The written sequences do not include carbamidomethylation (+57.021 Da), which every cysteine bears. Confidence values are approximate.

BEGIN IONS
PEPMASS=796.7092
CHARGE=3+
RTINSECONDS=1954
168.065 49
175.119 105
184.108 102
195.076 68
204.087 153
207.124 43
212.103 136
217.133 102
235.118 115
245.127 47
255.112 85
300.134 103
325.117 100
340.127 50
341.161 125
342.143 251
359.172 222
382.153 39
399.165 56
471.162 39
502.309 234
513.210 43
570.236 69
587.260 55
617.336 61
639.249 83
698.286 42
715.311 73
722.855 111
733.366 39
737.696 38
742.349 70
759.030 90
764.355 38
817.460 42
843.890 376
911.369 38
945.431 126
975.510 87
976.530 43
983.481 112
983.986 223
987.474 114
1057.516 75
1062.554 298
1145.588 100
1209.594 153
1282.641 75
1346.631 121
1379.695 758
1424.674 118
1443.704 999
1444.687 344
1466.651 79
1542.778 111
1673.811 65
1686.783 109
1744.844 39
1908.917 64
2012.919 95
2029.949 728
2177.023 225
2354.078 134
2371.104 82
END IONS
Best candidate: NPFGGGNAMVPHM(+15.99)SGTSLDAQKR
Assignment confidence: confident
Close rivals: none
Modified residues: oxidation on M13 | Theoretical neutral mass: 2387.1110 Da | Error: -2.2 ppm | Matched intensity: 64% | Bonds covered: 13 of 22 | Taxon: Sordaria macrospora | Neutral mass: 2387.106 Da | Order taken from the database: N1-P2, G4-N7, P11-H12, G15-T16, S17-L18, A20-K22
Fragment matches: y13 (1443.704), y13-CH4SO (1379.695), y20 (2029.949), y10 (1062.554), b3-NH3 (342.143), y4 (502.309), y21 (2177.023), b3 (359.172), y11 (1209.594), b2 (212.103), b10 (945.431), b3-H2O (341.161), internal-PH (235.118), y14 (1542.778), y1 (175.119), internal-PF-CO (217.133), a2 (184.108), y11-CH4SO (1145.588), y20-NH3 (2012.919), y9 (975.510), y12-CH4SO (1282.641), b8 (715.311), b2-NH3 (195.076), y15 (1673.811), y5 (617.336), b4-NH3 (399.165), internal-PF (245.127), b6-NH3 (513.210), internal-PH-CO (207.124), y7 (817.460), b8-NH3 (698.286), internal-PHM(+15.99) (382.153), y16 (1744.844)

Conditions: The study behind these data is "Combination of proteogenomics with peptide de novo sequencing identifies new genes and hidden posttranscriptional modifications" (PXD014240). The material is from Sordaria macrospora. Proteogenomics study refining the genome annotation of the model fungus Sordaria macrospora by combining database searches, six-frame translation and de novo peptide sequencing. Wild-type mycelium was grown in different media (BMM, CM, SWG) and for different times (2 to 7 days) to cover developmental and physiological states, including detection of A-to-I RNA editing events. Recorded for this sample: strain: R19027 (wild type); genotype: wild type; genome: PRJNA391581; material: mycelium; time: 7 days; medium: BMM liquid medium; method: trypsin digestion, pH 8. The enzyme used for digestion was trypsin.